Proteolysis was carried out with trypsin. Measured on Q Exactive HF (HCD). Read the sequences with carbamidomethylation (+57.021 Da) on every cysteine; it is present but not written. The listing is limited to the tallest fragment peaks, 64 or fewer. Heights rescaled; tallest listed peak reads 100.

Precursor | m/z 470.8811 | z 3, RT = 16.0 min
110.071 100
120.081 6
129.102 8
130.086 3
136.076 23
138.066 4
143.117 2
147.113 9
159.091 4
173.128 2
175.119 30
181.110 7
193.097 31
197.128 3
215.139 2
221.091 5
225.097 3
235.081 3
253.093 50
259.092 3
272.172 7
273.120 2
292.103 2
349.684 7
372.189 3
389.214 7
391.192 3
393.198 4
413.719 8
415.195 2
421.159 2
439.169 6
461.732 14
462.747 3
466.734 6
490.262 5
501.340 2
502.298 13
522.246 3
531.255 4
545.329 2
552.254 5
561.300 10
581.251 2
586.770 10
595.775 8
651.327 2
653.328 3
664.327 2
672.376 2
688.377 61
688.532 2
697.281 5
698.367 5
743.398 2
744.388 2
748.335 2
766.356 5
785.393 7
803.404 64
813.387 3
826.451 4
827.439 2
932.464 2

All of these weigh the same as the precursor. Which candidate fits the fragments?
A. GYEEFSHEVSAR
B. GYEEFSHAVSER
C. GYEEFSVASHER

Which one? B, GYEEFSHAVSER. Ion types: b and y; matched: 11 for A, 13 for B and 10 for C.

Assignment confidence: near certain
Annotation:
110.071: imm H
193.097: a2
175.119: y1
136.076: imm Y
561.300: y5
586.770: y10-H2O^2
595.775: y10^2
785.393: y7
349.684: y6^2
466.734: y8^2
120.081: imm F
221.091: b2
698.367: y6
490.262: y4
531.255: y9^2
393.198: y7^2
522.246: y9-H2O^2
225.097: internal-SH
391.192: y3
259.092: internal-EE
932.464: y8
Probably co-isolated: HDWIVDR/2 at m/z 470.73, with b2 253.093, y3 389.214, y4 502.298, b4 552.254, b5 651.327, y5 688.377, b6 766.356, y6 803.404